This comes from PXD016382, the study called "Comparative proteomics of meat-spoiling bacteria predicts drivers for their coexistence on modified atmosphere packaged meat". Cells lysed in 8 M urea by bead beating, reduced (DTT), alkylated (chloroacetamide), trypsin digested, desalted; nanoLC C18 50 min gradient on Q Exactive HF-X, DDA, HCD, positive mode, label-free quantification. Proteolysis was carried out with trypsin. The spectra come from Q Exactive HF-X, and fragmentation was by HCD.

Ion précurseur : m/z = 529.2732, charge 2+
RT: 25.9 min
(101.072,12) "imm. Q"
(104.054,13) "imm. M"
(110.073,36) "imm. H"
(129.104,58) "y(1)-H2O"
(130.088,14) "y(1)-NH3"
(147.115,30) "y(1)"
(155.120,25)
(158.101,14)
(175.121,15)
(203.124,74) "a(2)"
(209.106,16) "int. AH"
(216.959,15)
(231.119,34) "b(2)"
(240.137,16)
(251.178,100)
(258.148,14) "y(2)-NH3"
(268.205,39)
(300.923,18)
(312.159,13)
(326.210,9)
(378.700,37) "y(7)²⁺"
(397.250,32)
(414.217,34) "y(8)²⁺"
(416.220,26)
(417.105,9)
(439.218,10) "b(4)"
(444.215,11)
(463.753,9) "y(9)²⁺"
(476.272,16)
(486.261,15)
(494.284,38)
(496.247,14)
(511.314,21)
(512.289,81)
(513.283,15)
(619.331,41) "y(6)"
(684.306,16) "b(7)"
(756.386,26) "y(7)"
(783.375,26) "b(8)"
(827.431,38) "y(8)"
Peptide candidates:
#1 MVAHGMGVQK (confidence 0.99)
PTMs: none
Molecular formula: C44H76N14O12S2
Calculated monoisotopic mass: 1056.5209 Da
Precursor mass error: +10.4 ppm
Explained intensity: 50%
Cleavages seen: 7 of 9
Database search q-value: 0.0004
Observed mass: 1056.532 Da
Order not shown by the fragments: G5-G7